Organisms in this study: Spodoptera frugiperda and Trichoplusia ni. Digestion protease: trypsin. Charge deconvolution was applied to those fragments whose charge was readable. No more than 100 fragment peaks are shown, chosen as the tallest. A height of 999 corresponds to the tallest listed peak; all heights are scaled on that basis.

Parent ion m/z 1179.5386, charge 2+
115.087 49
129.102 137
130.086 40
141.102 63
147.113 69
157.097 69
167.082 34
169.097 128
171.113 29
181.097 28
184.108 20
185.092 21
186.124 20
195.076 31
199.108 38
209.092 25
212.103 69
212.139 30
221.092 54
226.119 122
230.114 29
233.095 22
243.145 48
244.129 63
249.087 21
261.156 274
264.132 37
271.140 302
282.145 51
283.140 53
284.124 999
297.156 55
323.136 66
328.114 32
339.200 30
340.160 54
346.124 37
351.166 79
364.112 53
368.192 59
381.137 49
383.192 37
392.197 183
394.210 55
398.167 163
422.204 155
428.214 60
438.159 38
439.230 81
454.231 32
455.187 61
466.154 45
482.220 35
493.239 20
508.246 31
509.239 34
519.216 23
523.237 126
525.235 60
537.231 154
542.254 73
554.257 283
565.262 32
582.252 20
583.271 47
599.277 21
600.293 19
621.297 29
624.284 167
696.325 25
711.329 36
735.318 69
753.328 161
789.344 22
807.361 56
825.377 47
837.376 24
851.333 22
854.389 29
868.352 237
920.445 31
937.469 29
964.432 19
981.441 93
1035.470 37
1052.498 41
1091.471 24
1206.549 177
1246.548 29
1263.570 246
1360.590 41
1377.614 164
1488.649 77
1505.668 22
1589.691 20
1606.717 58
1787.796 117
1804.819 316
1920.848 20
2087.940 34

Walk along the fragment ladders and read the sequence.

The precursor is at m/z 1179.5386, its charge is 2+, and its neutral mass is 2357.063 Da.

y fragments, read from the C-terminus, starting with one water and one proton (19.018):
y1 147.113: +128.095 = K
y2 261.156: +114.043 = N
y3 392.197: +131.041 = M
y4 523.237: +131.040 = M
y5 624.284: +101.047 = T
y6 753.328: +129.044 = E
y7 868.352: +115.024 = D
y8 981.441: +113.089 = L/I
y10 1206.549: +225.108 = a gap consistent with P + Q
y11 1263.570: +57.021 = G
y13 1505.668: +242.098 = a gap consistent with N + Q
y14 1606.717: +101.049 = T
y16 1804.819: +198.102 = a gap consistent with P + T
y? 2087.940: +283.121 = a gap consistent with P + W
Going from the last y ion to the whole peptide (MH+): 270.13 = a gap consistent with N + R

b ions in order from the N-terminus, measured from a proton (1.007):
b? 157.097: +156.090 = a gap consistent with R, or G + V
b? 271.140: +114.043 = N
b? 368.192: +97.052 = P
b? 439.230: +71.038 = A
b? 554.257: +115.027 = D

These singly charged ions give only part of the sequence: <156.090>NPAD<198.102>T<242.098>G<225.108>LDETMMNK. Any L could be I.

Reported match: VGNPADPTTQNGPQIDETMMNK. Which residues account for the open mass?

The gap of 156.090 is VG, calculated 156.090.
The gap of 198.102 is PT, calculated 198.100.
The gap of 242.098 is QN, calculated 242.102.
The gap of 225.108 is PQ, calculated 225.111.
The peptide's calculated mass is 2357.063 Da.

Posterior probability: 99%
Peak identities:
147.113: y1
261.156: y2
392.197: y3
523.237: y4
624.284: y5
753.328: y6
868.352: y7
981.441: y8
1206.549: y10
1263.570: y11
1505.668: y13
1606.717: y14
854.389: y15^2
1804.819: y16
2087.940: y19
157.097: b2
271.140: b3
368.192: b4
439.230: b5
554.257: b6
130.086: y1-NH3
244.129: y2-NH3
851.333: y7-NH3
1246.548: y11-NH3
1488.649: y13-NH3
1589.691: y14-NH3
1787.796: y16-NH3
1035.470: y19-H2O^2
351.166: b4-NH3
422.204: b5-NH3
537.231: b6-NH3
964.432: b10-NH3
129.102: a2
243.145: a3
141.102: internal-PA-CO
169.097: internal-PA
171.113: internal-PT-CO
181.097: internal-PT-H2O
184.108: internal-NP-CO
199.108: internal-PT
212.103: internal-NP
226.119: internal-PQ
230.114: internal-TQ
233.095: internal-TM
283.140: internal-NPA
284.124: internal-PAD
328.114: internal-DET-H2O
340.160: internal-GNPA
346.124: internal-DET
398.167: internal-NPAD
428.214: internal-PTTQ
454.231: internal-PQID
542.254: internal-PTTQN
583.271: internal-PQIDE
599.277: internal-PTTQNG